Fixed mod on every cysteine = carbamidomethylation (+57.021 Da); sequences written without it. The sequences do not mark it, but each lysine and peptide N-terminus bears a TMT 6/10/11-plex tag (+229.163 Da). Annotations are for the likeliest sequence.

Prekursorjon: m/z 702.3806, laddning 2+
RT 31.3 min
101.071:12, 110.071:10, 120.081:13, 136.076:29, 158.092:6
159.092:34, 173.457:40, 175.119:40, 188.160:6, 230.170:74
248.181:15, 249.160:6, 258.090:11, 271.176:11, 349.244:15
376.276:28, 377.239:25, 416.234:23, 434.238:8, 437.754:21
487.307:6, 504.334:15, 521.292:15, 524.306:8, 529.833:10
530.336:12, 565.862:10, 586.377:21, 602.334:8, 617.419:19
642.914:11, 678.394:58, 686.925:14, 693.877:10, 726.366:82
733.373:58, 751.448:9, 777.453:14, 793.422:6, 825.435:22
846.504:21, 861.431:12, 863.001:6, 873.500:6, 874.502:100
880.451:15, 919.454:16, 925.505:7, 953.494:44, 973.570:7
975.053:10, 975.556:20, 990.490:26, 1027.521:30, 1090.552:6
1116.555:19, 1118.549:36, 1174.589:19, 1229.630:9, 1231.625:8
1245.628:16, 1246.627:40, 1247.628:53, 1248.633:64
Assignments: 175.12 is y1 +R | 678.39 is y5 | 793.42 is y6 +D | 880.45 is y7 +S | 1027.52 is y8 +F | 377.24 is b1 +F | 524.31 is b2 +F | 726.37 is b4 +SD | 825.44 is b5 +V | 953.49 is b6 +Q | 1116.56 is b7 +Y | 1229.63 is b8 +L | 158.09 is y1-NH3 | 271.18 is y2-NH3 | 434.24 is y3-NH3 | 349.24 is a1 | 101.07 is Imm-Q | 120.08 is Imm-F | 136.08 is Imm-Y | 230.17 is cleaved tag
Interpretation: FFSDVQYLR
Match probability: 99%
PTMs: only the fixed ones
Elemental formula: C64[13C]4H99N14[15N]O17
Calculated mass: 1402.7448 Da
Error: +1.3 ppm
Matched intensity: 37%
Source protein: Probable E3 ubiquitin-protein ligase MARCHF10 (MARCHF10, Q8NA82)
Position in protein: 11-19
Observed mass: 1402.747 Da
Order not shown by the fragments: none

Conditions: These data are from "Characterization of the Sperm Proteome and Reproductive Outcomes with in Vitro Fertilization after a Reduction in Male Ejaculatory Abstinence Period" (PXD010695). Sample: Homo sapiens. Sample conditions: material: sperm from semen; clinical group: normal. The sample was digested using trypsin. Fragmentation by HCD; spectra measured on Orbitrap Fusion.